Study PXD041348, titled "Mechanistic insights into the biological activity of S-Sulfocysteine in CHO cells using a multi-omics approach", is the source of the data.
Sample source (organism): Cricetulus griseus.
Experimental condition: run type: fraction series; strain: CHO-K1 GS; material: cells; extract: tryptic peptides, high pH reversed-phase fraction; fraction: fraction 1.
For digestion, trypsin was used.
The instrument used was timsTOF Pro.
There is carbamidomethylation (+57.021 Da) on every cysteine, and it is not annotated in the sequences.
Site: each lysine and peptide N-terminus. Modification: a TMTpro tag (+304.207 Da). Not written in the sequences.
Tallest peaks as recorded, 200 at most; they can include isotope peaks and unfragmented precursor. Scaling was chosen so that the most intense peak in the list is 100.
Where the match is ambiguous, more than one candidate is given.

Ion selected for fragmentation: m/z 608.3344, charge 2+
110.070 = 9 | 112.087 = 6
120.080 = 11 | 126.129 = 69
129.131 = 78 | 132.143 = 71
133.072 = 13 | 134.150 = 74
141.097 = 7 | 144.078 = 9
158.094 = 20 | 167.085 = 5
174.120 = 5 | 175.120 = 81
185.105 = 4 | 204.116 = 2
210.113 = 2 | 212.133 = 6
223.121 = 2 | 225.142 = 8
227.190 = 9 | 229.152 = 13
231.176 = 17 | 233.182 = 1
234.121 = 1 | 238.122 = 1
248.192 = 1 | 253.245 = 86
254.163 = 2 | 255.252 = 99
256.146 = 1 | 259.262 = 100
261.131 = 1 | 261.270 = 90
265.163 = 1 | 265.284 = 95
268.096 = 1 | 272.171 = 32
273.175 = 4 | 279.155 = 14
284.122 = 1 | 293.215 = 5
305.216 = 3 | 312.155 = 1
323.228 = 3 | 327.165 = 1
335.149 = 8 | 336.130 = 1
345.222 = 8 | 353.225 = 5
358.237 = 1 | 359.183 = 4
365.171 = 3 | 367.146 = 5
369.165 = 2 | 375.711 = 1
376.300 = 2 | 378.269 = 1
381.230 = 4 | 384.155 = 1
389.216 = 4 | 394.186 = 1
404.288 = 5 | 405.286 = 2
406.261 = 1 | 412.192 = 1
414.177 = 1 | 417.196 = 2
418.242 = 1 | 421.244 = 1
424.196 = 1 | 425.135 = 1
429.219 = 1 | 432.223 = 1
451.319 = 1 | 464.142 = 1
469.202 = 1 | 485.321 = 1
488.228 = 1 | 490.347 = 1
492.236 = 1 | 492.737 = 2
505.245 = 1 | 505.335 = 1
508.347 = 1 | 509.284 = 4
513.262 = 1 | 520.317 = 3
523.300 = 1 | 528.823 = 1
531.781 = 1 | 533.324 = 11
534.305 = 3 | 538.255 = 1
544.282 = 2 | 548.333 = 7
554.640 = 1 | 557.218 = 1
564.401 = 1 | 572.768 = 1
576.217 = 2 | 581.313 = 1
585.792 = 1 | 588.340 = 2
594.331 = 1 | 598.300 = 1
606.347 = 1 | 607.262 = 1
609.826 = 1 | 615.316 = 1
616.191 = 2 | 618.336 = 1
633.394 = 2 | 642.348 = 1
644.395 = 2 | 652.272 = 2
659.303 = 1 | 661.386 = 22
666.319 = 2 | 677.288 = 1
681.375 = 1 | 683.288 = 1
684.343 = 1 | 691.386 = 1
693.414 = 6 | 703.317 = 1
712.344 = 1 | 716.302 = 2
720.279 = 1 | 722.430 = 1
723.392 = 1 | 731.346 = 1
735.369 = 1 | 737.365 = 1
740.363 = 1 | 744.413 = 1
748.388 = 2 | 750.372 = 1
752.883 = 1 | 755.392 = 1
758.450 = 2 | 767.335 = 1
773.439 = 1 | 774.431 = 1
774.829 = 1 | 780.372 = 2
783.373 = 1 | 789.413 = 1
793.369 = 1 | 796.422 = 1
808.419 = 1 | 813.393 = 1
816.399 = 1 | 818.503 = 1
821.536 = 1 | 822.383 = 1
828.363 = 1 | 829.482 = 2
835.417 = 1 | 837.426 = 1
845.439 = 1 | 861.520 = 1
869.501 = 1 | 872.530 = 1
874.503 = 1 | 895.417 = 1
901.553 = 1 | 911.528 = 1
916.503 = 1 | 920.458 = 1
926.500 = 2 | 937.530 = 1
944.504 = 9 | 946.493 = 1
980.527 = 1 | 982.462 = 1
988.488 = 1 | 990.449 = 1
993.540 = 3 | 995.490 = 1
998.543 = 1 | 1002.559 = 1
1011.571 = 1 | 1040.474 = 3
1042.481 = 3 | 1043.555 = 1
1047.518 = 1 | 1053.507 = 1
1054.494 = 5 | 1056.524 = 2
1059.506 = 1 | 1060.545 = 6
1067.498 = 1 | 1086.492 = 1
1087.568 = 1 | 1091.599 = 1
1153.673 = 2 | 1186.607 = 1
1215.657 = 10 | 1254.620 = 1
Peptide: VEQPADPR
Match confidence: confident
Calculated monoisotopic mass: 1214.6580 Da; Share of listed intensity explained: 37%; Cleavages seen: 7 of 7; Observed mass: 1214.654 Da; Order not shown by the fragments: none
Marked peaks: R-NH3 immonium at 112.087 | reporter ion at 126.129 | reporter ion at 129.131 | reporter ion at 132.143 | reporter ion at 134.150 | y(1)-NH3 at 158.094 | y(1) at 175.120 | y(2)-H2O at 254.163 | y(2) at 272.171 | y(2) isotope at 273.175 | tag ion at 305.216 | b(1) at 404.288 | a(2) at 505.335 | b(2) at 533.324 | y(5)-NH3 at 538.255 | a(3) at 633.394 | b(3) at 661.386 | y(6)-NH3 at 666.319 | b(4) at 758.450 | b(5) at 829.482 | b(6)-H2O at 926.500 | b(6) at 944.504